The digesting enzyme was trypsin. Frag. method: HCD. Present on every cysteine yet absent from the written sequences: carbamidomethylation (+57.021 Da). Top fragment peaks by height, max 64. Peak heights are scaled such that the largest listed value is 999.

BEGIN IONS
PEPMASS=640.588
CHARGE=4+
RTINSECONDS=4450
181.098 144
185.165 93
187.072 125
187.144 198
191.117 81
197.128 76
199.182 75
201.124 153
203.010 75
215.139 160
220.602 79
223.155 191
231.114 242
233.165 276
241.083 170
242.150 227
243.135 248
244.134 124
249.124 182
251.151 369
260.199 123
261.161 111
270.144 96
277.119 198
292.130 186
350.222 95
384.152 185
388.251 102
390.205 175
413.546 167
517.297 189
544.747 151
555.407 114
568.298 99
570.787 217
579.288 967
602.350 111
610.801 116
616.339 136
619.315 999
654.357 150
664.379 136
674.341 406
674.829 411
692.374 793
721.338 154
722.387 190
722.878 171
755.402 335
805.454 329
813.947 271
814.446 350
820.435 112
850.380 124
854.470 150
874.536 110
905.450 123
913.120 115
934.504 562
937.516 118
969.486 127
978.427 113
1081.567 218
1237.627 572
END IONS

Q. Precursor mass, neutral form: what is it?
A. Computed: 2558.323 Da. Method: (m/z − 1.00728) × 4.

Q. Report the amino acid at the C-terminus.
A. Lysine [K].

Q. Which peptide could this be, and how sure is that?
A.
#1 HIVNDILEFLQPGNDVTHEQLK (prob. 0.99)

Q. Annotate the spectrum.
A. [(201.12, "internal VT"), (215.14, "internal LE-CO"), (223.16, "a2"), (233.17, "internal FL-CO"), (242.15, "internal LQ"), (243.14, "internal LE"), (249.12, "internal EF-CO"), (251.15, "b2"), (260.20, "y2"), (261.16, "internal FL"), (277.12, "internal EF"), (350.22, "b3"), (384.15, "internal PGND"), (388.25, "y3"), (390.21, "internal LEF"), (517.30, "y4"), (570.79, "y10++"), (579.29, "b5"), (610.80, "y11-NH3++"), (619.32, "y11++"), (654.36, "y5"), (664.38, "a6"), (674.34, "y12-H2O++"), (674.83, "y12-NH3++"), (692.37, "b6"), (755.40, "y6"), (805.45, "b7"), (854.47, "y7"), (934.50, "b8"), (969.49, "y8"), (1081.57, "b9"), (1237.63, "y11")]

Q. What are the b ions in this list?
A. b2, b3, b5, b6, b7, b8 and b9.

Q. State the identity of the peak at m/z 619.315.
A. At m/z 619.315 the ion is y11++, which denotes the last 11 residues (PGNDVTHEQLK), charge 2+.